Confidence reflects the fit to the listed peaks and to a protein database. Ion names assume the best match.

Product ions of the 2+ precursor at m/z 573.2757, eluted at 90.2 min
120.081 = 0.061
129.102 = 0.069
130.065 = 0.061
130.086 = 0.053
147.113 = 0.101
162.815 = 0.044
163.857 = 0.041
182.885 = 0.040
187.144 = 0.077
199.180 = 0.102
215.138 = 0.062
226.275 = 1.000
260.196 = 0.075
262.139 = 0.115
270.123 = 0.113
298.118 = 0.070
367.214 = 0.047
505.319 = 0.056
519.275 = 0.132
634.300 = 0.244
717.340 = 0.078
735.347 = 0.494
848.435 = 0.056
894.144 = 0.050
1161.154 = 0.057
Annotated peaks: y1 (147.113), y2 (262.139), y5 (519.275), y6 (634.300), y7 (735.347), y8 (848.435), b2 (298.118), y1-H2O (129.102), y1-NH3 (130.086), y7-H2O (717.340), a2 (270.123), int IT-CO (187.144), int IT (215.138)
Candidate: [-17.0265]-QWITDTGVDK
Confidence: almost certain
Modified residues: cyclisation to pyroglutamate on the N-terminus | Theoretical neutral mass: 1144.5401 Da | Error: -2.8 ppm | Matched intensity: 50% | Cleavages seen: 6 of 9

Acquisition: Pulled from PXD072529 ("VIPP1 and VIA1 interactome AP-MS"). The study's record names Synechocystis sp. PCC 6803 and Chlamydomonas reinhardtii. Experimental condition: extract: co-immunoprecipitation eluate, in-gel trypsin digest. The protease used was trypsin. Fragmentation | HCD.